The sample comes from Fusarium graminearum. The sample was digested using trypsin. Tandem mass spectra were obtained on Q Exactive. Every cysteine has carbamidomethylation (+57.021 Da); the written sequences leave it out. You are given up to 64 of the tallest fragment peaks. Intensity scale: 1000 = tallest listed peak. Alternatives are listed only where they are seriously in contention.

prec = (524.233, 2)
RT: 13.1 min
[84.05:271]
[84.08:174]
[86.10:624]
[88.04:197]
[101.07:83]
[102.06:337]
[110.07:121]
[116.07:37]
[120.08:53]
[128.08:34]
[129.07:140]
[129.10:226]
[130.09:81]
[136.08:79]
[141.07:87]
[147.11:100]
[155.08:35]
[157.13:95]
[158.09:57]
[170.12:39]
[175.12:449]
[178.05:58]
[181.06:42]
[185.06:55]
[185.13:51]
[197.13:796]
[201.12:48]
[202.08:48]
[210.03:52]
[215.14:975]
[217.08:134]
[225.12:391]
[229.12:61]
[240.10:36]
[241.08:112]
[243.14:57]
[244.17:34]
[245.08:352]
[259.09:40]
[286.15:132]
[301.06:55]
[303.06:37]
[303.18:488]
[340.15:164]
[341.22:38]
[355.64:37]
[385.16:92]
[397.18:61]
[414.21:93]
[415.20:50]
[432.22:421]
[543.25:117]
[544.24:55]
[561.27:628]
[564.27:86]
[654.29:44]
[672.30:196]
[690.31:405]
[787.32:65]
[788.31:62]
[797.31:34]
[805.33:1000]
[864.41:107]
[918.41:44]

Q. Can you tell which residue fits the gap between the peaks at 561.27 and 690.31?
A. The gap is 129.04, which matches glutamate (E), residue mass 129.04.

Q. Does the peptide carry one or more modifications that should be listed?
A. No, none to report.

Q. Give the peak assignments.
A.
y_6 805.33
a_2 215.14
y_4 561.27
imm(L/I) 86.10
y_2 303.18
y_1 175.12
y_3 432.22
y_5 690.31
b_2-H2O 225.12
internal DE 245.08
a_1 102.06
imm(E-H2O) 84.05
imm(D) 88.04
y_5-H2O 672.30
b_3-H2O 340.15
internal DE-CO 217.08
y_2-NH3 286.15
y_4-H2O 543.25
internal EE-H2O 241.08
y_3-H2O 414.21
imm(Q) 101.07
y_6-H2O 787.32
y_6-NH3 788.31
internal LD 229.12
b_2 243.14
y_1-NH3 158.09
y_3-NH3 415.20
internal LD-CO 201.12
y_7 918.41
internal EE 259.09

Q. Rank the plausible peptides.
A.
- ELDEEEQR: 0.99

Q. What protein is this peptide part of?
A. choline-phosphate cytidylyltransferase (FUG_LOCUS179004, A0A2H3H1G3, Gibberella zeae), residues 104 to 111.

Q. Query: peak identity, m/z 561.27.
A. The peak at m/z 561.27 belongs to y_4, i.e. the last 4 residues (EEQR), charge 1+.

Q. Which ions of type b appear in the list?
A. b2.

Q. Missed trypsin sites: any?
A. Zero.